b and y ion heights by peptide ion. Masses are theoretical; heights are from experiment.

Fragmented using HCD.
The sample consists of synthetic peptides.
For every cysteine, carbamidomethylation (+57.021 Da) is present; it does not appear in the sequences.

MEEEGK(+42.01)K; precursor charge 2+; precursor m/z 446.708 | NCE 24
147.113 16 y1
261.090 54 b2
317.218 3 y2
374.240 16 y3
390.133 4 b3
503.282 17 y4
632.325 100 y5
761.368 71 y6

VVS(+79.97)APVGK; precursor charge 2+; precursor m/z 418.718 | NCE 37
147.113 14 y1
199.144 15 b2
200.631 4 y4++
204.134 72 y2
303.203 14 y3
366.142 1 b3
369.183 1 y7++
400.255 100 y4
471.293 14 y5
638.291 4 y6

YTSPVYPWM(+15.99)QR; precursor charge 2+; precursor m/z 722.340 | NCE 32
175.119 3 y1
265.118 6 b2
303.178 3 y2
352.150 2 b3
367.176 14 y5++
448.708 14 y6++
449.203 4 b4
450.213 3 y3
546.768 12 y8++
548.271 3 b5
590.284 3 y9++
636.292 6 y4
733.345 100 y5
896.408 56 y6
995.477 13 y7
1092.530 23 y8
1179.562 12 y9
1280.609 2 y10

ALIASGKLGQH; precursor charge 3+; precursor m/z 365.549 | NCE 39
156.077 100 y1
185.128 31 b2
284.135 4 y2
291.672 4 y5++
320.182 6 y6++
341.157 35 y3
363.698 11 y7++
399.217 4 y8++
454.241 28 y4
582.336 5 y5
639.357 8 y6
726.389 10 y7
797.426 6 y8

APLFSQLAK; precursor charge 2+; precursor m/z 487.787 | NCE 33
147.113 15 y1
169.097 34 b2
218.150 12 y2
282.181 8 b3
331.234 12 y3
403.742 1 y7++
429.250 3 b4
452.269 61 y8++
459.293 5 y4
546.325 37 y5
644.340 3 b6
693.393 100 y6
757.424 3 b7
806.477 70 y7
903.530 9 y8

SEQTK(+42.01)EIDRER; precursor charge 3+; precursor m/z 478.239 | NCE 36
175.119 39 y1
217.082 35 b2
230.635 27 y3++
288.148 6 y4++
304.162 16 y2
344.690 22 y5++
345.140 2 b3
409.212 32 y6++
460.263 28 y3
494.265 44 y7++
544.788 100 y8++
575.290 4 y4
608.818 89 y9++
673.339 12 y10++
688.374 4 y5
817.416 3 y6

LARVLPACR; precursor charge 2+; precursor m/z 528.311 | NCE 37
175.119 93 y1
185.128 17 b2
325.721 11 b6++
335.150 7 y2
341.230 25 b3
436.250 15 y7++
440.298 11 b4
471.769 10 y8++
503.239 85 y4
553.382 45 b5
616.324 100 y5
715.392 56 y6
721.472 45 b7
881.503 18 b8

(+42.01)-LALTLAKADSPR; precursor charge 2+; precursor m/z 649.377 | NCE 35
175.119 9 y1
227.139 97 b2
272.172 10 y2
337.185 4 y6++
340.223 43 b3
359.204 65 y3
372.704 8 y7++
429.246 15 y8++
441.271 38 b4
474.231 12 y4
479.769 34 y9++
545.268 46 y5
554.355 1 b5
571.830 22 y11++
625.392 2 b6
673.363 56 y6
744.400 98 y7
824.524 3 b8
857.484 69 y8
939.551 8 b9
958.532 100 y9
1071.616 19 y10
1142.653 12 y11